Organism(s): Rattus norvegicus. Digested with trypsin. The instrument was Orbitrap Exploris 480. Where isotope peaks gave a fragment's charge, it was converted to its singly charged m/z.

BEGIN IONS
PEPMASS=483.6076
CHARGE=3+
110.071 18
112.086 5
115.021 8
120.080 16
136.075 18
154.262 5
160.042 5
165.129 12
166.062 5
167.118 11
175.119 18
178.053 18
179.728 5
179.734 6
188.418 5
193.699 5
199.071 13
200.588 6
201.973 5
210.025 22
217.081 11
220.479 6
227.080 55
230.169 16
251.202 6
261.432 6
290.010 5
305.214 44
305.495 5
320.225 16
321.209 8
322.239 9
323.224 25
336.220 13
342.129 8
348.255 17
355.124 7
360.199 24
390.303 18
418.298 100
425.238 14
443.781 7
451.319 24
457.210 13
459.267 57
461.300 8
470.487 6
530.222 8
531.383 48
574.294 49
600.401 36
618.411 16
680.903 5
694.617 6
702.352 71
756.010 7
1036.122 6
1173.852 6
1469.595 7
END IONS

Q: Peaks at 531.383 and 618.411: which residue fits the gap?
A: Measured gap 87.028 versus residue mass 87.032: a match to serine (S).

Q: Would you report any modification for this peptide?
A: Yes, this peptide has a TMTpro tag on the N-terminus.

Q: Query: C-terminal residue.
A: R (arginine).

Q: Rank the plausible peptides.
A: [TMTpro]-LLSEGADVNAR
Estimated confidence: near certain
Other possibilities: n/a

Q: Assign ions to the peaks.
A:
112.086  immonium R-NH3
175.119  y1
199.071  int. SE-H2O
217.081  int. SE
305.214  cleaved tag
360.199  y3
390.303  a1
418.298  b1
459.267  y4
531.383  b2
574.294  y5
600.401  b3-H2O
618.411  b3
702.352  y7

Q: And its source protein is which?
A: Mitochondrial disaggregase (Clpb, Q9WTT2), residues 153 to 163.

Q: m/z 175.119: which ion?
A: m/z 175.119 = y1; the last residue (R), charge 1+.

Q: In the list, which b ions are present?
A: b1, b2 and b3.

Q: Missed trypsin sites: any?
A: No missed sites.